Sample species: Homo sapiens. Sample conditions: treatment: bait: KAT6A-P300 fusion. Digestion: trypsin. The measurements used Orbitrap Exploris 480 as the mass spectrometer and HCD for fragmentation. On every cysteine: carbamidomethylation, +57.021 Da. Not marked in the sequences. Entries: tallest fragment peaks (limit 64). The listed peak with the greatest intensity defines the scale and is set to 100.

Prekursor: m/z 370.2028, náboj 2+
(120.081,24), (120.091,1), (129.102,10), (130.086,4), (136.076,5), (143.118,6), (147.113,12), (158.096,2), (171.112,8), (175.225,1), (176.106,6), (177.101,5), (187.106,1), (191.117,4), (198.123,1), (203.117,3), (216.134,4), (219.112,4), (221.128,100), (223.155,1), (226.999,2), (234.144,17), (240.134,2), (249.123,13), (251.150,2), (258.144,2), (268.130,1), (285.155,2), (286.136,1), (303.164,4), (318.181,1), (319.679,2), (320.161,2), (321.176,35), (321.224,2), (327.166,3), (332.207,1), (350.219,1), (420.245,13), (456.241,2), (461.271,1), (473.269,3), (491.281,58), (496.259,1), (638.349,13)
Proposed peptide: TFAVSSK 99%
Mods: none; Chemical formula: C33H54N8O11; Precursor error: -0.2 ppm; Intensity explained: 88%; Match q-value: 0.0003; Neutral mass: 738.391 Da
Annotation: 120.081 imm F; 129.102 y_1-H2O; 130.086 y_1-NH3; 143.118 internal-AV-CO; 147.113 y_1; 171.112 internal-AV; 187.106 internal-VS; 191.117 internal-FA-CO; 216.134 y_2-H2O; 219.112 internal-FA; 221.128 a_2; 234.144 y_2; 240.134 internal-AVS-H2O; 249.123 b_2; 258.144 internal-AVS; 303.164 y_3-H2O; 318.181 internal-FAV; 319.679 y_6 2+; 320.161 b_3; 321.176 y_3; 420.245 y_4; 473.269 y_5-H2O; 491.281 y_5; 638.349 y_6